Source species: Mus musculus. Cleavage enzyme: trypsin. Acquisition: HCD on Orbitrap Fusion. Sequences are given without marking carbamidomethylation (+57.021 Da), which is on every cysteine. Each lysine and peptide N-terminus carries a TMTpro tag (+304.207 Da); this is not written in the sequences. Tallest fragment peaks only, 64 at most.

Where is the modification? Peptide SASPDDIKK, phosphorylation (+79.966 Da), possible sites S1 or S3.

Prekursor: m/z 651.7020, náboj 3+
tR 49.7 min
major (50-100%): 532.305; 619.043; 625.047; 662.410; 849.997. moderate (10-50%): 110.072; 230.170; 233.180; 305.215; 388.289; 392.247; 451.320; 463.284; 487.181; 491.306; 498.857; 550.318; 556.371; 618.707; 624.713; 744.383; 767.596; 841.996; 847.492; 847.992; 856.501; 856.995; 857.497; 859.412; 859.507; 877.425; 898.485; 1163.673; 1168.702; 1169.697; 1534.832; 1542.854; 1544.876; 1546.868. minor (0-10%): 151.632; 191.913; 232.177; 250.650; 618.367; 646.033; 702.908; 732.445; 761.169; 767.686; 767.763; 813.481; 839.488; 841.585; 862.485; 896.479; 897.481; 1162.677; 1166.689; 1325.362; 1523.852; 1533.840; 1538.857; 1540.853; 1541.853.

The modified residue is S3: SAS[Phospho]PDDIKK. For b1 at 392.247 and b2 at 463.284, S3 gives a match and placement on S1 gives none.

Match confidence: near certain, 99%
Annotated peaks: whole tag at 305.215, b1 at 392.247, y1 at 451.320, b2 at 463.284, y3++ at 498.857, b3-H3PO4 at 532.305, y4++ at 556.371, precursor-H3PO4+++ at 619.043, y6++ at 662.410, b8-H3PO4++ at 702.908, y8-H3PO4++ at 732.445, b5-H3PO4 at 744.383, b6-H3PO4 at 859.412